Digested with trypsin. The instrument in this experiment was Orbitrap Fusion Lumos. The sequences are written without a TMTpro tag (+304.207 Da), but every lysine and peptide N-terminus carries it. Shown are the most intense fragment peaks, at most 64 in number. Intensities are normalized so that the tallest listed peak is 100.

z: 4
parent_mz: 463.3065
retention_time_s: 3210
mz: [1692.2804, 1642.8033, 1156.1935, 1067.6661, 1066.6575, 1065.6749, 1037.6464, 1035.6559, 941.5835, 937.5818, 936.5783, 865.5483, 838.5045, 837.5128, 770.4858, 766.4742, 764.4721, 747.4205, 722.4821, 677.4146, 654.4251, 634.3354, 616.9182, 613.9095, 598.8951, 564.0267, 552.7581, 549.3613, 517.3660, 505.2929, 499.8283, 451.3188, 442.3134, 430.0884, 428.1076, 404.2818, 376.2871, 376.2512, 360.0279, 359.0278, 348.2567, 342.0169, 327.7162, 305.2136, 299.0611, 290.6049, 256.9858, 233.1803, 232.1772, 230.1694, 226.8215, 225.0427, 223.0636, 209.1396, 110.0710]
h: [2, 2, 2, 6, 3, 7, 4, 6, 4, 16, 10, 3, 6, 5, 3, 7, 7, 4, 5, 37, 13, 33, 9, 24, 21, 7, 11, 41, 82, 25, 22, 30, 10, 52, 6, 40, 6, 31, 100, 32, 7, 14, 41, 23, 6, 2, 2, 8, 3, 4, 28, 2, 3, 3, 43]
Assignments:
451.3188: y1 +K
442.3134: y2^2 +K
499.8283: y3^2 +D
549.3613: y4^2 +V
598.8951: y5^2 +V
404.2818: b1 +V
517.3660: b2 +I
654.4251: b3 +H
327.7162: b3^2
376.2871: a1
110.0710: imm. H
305.2136: intact tag
Match: VIHVVDKK (0.99)
Modified residues: only the fixed ones; Molecular formula: C67[13C]21H151N15[15N]6O20; Calculated mass: 1849.1971 Da; Precursor mass error: -0.1 ppm; Cleavages seen: 7 of 7; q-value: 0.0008; Order not fixed by the main ion series: none